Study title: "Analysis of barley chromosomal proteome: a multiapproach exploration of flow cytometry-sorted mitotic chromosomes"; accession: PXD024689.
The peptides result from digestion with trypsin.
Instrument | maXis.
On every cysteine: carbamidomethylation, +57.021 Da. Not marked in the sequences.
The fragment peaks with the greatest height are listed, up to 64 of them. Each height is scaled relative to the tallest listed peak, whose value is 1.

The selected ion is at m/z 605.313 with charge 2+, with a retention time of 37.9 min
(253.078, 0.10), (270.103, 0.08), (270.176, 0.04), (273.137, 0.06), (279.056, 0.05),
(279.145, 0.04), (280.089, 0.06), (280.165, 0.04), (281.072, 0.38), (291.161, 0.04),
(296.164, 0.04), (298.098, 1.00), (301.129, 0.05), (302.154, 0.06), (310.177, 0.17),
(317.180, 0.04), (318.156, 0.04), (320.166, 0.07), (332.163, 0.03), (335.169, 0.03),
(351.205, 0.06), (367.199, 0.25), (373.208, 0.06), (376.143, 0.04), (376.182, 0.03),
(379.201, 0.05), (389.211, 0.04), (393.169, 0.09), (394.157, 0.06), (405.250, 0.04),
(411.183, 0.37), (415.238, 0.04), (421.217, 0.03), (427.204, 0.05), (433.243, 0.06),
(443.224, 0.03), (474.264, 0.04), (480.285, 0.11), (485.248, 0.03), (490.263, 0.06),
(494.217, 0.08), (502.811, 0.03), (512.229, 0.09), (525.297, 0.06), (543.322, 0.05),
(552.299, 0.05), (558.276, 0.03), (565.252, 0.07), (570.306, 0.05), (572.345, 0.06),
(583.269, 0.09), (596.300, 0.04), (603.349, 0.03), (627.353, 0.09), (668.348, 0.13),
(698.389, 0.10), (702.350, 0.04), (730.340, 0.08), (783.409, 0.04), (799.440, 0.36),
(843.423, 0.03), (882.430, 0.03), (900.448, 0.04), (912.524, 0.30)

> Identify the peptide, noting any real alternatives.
{"CHLTAFLGYK": "99%"}

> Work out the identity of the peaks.
270.103 [a2], 280.089 [b2-18], 298.098 [b2], 310.177 [y2], 367.199 [y3], 393.169 [b3-18], 411.183 [b3], 433.243 [int LTAF], 480.285 [y4], 494.217 [b4-18], 512.229 [b4], 525.297 [y9^2], 565.252 [b5-18], 583.269 [b5], 596.300 [parent-18^2], 627.353 [y5], 698.389 [y6], 730.340 [b6], 799.440 [y7], 843.423 [b7], 882.430 [b8-18], 900.448 [b8], 912.524 [y8]